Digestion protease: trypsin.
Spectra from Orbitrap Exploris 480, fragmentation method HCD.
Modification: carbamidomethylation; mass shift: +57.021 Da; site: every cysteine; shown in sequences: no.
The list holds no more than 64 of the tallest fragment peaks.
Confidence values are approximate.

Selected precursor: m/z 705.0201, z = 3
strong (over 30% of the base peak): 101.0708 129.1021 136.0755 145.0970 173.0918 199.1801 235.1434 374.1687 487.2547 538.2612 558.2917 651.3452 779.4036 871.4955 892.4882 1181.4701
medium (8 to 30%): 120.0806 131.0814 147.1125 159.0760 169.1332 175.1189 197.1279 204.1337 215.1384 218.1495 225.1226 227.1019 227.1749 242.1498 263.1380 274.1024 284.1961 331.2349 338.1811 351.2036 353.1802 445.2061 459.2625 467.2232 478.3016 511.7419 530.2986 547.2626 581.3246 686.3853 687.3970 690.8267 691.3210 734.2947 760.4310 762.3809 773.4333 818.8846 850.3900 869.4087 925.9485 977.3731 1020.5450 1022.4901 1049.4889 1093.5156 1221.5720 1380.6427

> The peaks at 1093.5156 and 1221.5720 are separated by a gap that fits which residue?
Delta = 128.0564; match: glutamine (Q) (residue mass 128.0586).

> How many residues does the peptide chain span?
Number of residues: 18.

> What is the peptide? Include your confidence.
TALDKSYQDAQIQLAEYR, very high, 99%

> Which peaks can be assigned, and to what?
{"imm. Q": 101.07, "imm. Y": 136.08, "a2": 145.10, "b2": 173.09, "y1": 175.12, "y2": 338.18, "y3": 467.22, "b9^2": 511.74, "y4": 538.26, "b10^2": 547.26, "y5": 651.35, "y7": 892.49, "y8": 1020.55, "b10": 1093.52, "b11": 1221.57}
Probable second peptide in the scan: LLGFDQDEDAER (2+), giving b2 227.17, b3 284.20, y6 734.29, y8 977.37, y10 1181.47